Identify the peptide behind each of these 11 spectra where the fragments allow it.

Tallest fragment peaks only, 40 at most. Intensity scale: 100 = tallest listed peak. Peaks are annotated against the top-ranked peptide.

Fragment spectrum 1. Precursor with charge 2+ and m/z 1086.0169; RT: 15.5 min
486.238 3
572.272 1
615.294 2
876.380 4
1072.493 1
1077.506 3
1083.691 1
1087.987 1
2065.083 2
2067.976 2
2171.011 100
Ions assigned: 486.238 = y4; 876.380 = y8; 1072.493 = y10 +PV; 615.294 = b6; 1077.506 = parent-NH3^2+; 2171.011 = parent
Hits:
1. LAVC[+57.0215]GNPATSQPVTSSN[+0.9840]HSSR - 55%
2. anything else - 45%

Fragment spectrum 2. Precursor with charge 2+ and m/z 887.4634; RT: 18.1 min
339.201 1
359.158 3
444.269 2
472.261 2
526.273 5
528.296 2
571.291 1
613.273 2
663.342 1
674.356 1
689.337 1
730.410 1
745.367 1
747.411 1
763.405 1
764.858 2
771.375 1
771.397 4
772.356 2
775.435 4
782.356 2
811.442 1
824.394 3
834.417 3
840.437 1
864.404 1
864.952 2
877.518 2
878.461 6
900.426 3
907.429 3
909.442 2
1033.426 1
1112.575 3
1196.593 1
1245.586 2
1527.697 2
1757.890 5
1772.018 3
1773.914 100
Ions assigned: 772.356 = y7; 900.426 = y8 +Q; 1112.575 = y10 +LV; 763.405 = y13^2+ +VEK[+57.0215]; 775.435 = b6; 878.461 = parent-H2O^2+; 1773.914 = parent
Hits:
1. TFVEK[+57.0215]LVQEQGSHSK - 25%
2. TFVE[+57.0215]KLVQEQGSHSK - 15%
3. anything else - 60%
The doubt is over which residue is modified.

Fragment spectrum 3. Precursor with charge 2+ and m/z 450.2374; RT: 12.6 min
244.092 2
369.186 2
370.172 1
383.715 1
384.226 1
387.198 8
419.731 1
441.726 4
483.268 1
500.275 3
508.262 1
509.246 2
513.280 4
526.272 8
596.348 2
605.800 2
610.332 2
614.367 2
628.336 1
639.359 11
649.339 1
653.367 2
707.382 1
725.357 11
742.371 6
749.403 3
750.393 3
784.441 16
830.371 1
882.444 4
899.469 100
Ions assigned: 387.198 = y3 +PDR; 784.441 = y6 +QIR; 244.092 = b2 +DQ; 513.280 = b4 +IR; 610.332 = b5 +P; 725.357 = b6 +D; 369.186 = y3-H2O; 370.172 = y3-NH3; 526.272 = y4-NH3; 639.359 = y5-NH3; 383.715 = y6-H2O^2+; 441.726 = parent-NH3^2+; 899.469 = parent
Hits:
1. DQIRPDR - 98%
Elemental formula: C36H62N14O13
Error: -2.0 ppm
Peptide ends: one end was not made by the enzyme
Stretches of unproven order: I3-R4

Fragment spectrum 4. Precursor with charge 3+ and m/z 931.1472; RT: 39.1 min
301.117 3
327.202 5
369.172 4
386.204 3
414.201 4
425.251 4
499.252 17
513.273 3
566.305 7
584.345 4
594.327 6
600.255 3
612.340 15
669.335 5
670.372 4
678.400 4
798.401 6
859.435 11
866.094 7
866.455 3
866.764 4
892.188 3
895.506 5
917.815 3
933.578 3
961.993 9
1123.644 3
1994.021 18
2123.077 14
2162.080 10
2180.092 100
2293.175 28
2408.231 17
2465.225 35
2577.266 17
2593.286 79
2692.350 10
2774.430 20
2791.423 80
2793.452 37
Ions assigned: 669.335 = y6; 895.506 = y8 +IL; 961.993 = y17^2+; 1994.021 = y18 +A; 2180.092 = y20 +GE; 2293.175 = y21 +I; 2465.225 = y23 +GD; 2593.286 = y24 +Q; 2692.350 = y25 +V; 327.202 = b3 +VVQ; 499.252 = b5 +GD; 612.340 = b6 +I; 798.401 = b8 +GE; 2123.077 = b20; 2162.080 = y20-H2O; 594.327 = b6-H2O; 584.345 = a6; 2791.423 = parent; 301.117 = int QGD; 414.201 = int QGDI
Hits:
1. VVQGDIGEANEDVTQIVEILH[+57.0215]SGPSK - 35%
2. anything else - 65%

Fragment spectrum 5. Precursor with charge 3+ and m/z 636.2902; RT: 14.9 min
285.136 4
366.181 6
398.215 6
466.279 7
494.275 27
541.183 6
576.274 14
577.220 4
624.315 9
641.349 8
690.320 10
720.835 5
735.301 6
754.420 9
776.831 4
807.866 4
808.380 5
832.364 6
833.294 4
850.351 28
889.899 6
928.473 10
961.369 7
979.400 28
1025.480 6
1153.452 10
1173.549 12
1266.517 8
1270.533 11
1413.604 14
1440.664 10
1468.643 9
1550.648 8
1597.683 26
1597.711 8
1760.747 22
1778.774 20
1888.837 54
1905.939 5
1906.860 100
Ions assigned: none made
Hits: none found

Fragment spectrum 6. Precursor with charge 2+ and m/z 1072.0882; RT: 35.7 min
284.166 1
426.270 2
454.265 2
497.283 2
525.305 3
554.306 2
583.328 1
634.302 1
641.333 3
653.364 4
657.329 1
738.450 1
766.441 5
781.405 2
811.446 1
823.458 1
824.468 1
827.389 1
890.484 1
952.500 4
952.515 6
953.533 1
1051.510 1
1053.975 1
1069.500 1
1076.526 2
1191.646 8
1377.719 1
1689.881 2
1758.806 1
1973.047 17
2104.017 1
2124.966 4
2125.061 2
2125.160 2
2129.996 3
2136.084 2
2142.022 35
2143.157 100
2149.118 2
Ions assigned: 497.283 = y5; 554.306 = y6 +G; 641.333 = y7 +S; 811.446 = y9 +GI; 1191.646 = y13; 1377.719 = y15 +GE; 781.405 = y17^2+ +AL; 1689.881 = y19 +AG; 1973.047 = y22 +P[+15.9949]GI; 284.166 = b3 +GLP[+15.9949]; 454.265 = b5 +GI; 525.305 = b6 +A; 653.364 = b8 +GA; 766.441 = b9 +L; 823.458 = b10 +G; 952.515 = b11 +E; 426.270 = a5; 738.450 = a9; 2143.157 = parent
Hits:
1. GLP[+15.9949]GIAGALGEP[+15.9949]GPLGISGPPGAR - 70%
2. anything else - 30%

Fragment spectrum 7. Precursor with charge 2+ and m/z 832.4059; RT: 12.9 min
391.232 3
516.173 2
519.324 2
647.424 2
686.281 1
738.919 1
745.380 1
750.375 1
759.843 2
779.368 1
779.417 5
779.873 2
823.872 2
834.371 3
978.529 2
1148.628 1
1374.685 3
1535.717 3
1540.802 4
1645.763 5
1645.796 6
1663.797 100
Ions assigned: 391.232 = y3 +PFK; 519.324 = y4 +K; 647.424 = y5 +K; 978.529 = y8 +SED; 1148.628 = y10 +GL; 745.380 = y13^2+ +PED; 516.173 = b4; 686.281 = b6 +GL; 1374.685 = y12-H2O; 1663.797 = parent
Hits:
1. [+43.0058]-MPEDGLSEDKKPFK - 40%
2. anything else - 60%

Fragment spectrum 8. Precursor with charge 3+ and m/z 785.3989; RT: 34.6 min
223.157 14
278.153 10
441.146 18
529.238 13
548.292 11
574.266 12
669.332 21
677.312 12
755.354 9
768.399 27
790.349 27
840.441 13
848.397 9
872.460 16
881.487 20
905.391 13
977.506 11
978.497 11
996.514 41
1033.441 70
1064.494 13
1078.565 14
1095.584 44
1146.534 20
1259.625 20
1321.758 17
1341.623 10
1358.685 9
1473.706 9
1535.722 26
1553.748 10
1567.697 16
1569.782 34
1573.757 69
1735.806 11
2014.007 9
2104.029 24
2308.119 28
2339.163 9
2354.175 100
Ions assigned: 669.332 = y5; 768.399 = y6 +V; 881.487 = y7 +L; 996.514 = y8 +D; 1095.584 = y9 +V; 548.292 = y9^2+; 1321.758 = y11 +II; 2104.029 = y17; 529.238 = b4; 790.349 = b6 +FN; 905.391 = b7 +N[+0.9840]; 1033.441 = b8 +Q; 1146.534 = b9 +I; 1259.625 = b10 +I; 1358.685 = b11 +V; 1473.706 = b12 +D; 978.497 = y8-H2O; 1078.565 = y9-NH3; 1341.623 = b11-NH3; 1569.782 = b13-NH3; 223.157 = a2; 2354.175 = parent
Hits:
1. HIDYFNN[+0.9840]QIIVDLVEQQHK - 90%
Elemental formula: C106H160N28O33
Error: +2.0 ppm
Source protein: Unconventional myosin-Id (Myo1d, Q5SYD0)
Stretches of unproven order: H1-I2, D3-Y4, F5-N6, E15-K19

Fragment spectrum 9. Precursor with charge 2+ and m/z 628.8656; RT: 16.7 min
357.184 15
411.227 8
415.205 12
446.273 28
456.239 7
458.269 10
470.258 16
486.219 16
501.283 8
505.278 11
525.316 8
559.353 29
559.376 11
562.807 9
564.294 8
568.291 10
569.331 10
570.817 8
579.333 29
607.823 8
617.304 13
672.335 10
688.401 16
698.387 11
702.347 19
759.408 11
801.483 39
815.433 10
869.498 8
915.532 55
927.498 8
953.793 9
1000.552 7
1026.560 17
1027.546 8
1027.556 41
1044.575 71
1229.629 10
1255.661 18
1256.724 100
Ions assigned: 446.273 = y3 +NK[+57.0215]K; 559.353 = y4 +L; 688.401 = y5 +E; 801.483 = y6 +I; 915.532 = y7 +N; 458.269 = y7^2+; 1044.575 = y8 +E; 579.333 = y9^2+ +L; 456.239 = b4; 569.331 = b5 +I; 1026.560 = y8-H2O; 1027.546 = y8-NH3; 570.817 = y9-NH3^2+; 1256.724 = parent; 486.219 = int ENIE
Hits:
1. VLENIELNK[+57.0215]K - 65%
2. VLENIELNKK[+57.0215] - 5%
3. anything else - 30%
The doubt is over which residue is modified.

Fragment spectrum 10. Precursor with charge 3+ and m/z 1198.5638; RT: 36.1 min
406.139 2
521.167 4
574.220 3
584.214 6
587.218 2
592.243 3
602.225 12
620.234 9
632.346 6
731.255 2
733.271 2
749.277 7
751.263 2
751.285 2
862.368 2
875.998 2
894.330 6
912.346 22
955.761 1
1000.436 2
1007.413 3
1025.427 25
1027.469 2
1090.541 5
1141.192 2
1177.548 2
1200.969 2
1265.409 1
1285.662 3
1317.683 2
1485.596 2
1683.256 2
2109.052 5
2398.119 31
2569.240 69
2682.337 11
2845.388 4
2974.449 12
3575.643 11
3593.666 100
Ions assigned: none made
Hits: unknown

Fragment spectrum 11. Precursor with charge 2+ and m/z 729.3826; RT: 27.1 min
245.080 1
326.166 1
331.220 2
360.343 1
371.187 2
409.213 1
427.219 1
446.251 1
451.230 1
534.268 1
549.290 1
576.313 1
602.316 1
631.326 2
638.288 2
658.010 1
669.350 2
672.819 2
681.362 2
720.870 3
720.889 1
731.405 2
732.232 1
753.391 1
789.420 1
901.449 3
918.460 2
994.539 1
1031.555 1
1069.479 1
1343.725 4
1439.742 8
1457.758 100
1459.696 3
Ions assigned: 331.220 = y2 +RR; 446.251 = y3 +D; 789.420 = y6 +LTE; 918.460 = y7 +E; 1031.555 = y8 +I; 631.326 = y10^2+ +ET; 326.166 = b3 +PVE; 427.219 = b4 +T; 669.350 = b6 +IE; 901.449 = y7-NH3; 451.230 = y7-NH3^2+; 409.213 = b4-H2O; 720.870 = parent-NH3^2+; 1457.758 = parent
Hits:
1. PVETIELTEDRR - 90%
Elemental formula: C61H104N18O23
Error: -1.0 ppm
Source protein: Multifunctional protein CAD (Cad, B2RQC6)
Peptide ends: one end was not made by the enzyme
Stretches of unproven order: P1-V2, L7-E9

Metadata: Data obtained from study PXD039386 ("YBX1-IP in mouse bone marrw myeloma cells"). The sample under study is from Mus musculus. The sample: material: bone marrow myeloma cells; treatment: immunoprecipitation with anti-YBX1 antibody; extract: YBX1 immunoprecipitate, in-gel trypsin digest. Enzyme: trypsin. Spectra from Q Exactive HF, fragmentation method CID.